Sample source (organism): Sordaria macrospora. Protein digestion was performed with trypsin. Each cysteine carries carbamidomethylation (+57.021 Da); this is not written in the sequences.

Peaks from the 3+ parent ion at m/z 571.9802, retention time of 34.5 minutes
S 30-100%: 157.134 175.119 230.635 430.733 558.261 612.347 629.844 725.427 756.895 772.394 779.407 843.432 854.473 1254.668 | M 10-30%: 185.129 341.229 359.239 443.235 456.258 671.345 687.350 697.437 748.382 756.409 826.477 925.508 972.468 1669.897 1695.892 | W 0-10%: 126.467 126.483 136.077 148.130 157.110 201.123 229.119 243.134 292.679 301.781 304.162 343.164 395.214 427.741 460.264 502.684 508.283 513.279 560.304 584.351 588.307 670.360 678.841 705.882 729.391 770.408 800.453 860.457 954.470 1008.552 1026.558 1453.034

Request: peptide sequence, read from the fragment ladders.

The precursor ion at m/z 571.9802 carries charge 3+, so its neutral mass is 1712.919 Da.

From the C-terminus, the y series, with water plus one proton (19.018) as its origin:
y1 175.119: +156.101 = R
y2 304.162: +129.043 = E
y3 460.264: +156.102 = R
y ion 860.457: +400.193 = a gap, not read here
Subtract the last y ion from the whole peptide (MH+): 853.47 = a gap, not read here

b series read N-terminus first; origin at a proton (1.007):
b2 185.129: +184.122 = a gap consistent with A + L/I
b3 341.229: +156.100 = R
b4 456.258: +115.029 = D
b5 513.279: +57.021 = G
b6 612.347: +99.068 = V
b7 725.427: +113.080 = L/I
b8 854.473: +129.046 = E
b9 925.508: +71.035 = A
b10 1026.558: +101.050 = T
b12 1254.668: +228.110 = a gap consistent with D + L/I, or E + V, or M + P
From the last b ion to the whole peptide (MH+ - H2O): 441.25 = a gap, not read here

These steps get as far as [184.122 Da]RDGVLEAT[228.110 Da]RER, leaving the gaps open. Any L could be I.

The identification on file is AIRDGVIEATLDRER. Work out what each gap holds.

AI weighs 184.121, for the gap of 184.122.
LD weighs 228.111, for the gap of 228.110.
Its calculated mass is 1712.917 Da, and the precursor gives 1712.919.

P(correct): 99%
Annotated peaks:
157.11  y1-H2O
157.13  a2
175.12  y1
185.13  b2
201.12  int. LD-CO
229.12  int. LD
230.64  y3++
243.13  int. IE
304.16  y2
341.23  b3
395.21  y6++
427.74  b8++
430.73  y7++
443.24  y3-NH3
456.26  b4
460.26  y3
513.28  b5
558.26  y4-NH3
584.35  a6
612.35  b6
629.84  y11++
670.36  y5-H2O
671.35  y5-NH3
678.84  y12-NH3++
687.35  y12++
697.44  a7
705.88  b13++
725.43  b7
756.90  y13-NH3++
770.41  b14++
772.39  y6-NH3
826.48  a8
843.43  y7-NH3
854.47  b8
860.46  y7
925.51  b9
972.47  y8-NH3
1008.55  b10-H2O
1026.56  b10
1254.67  b12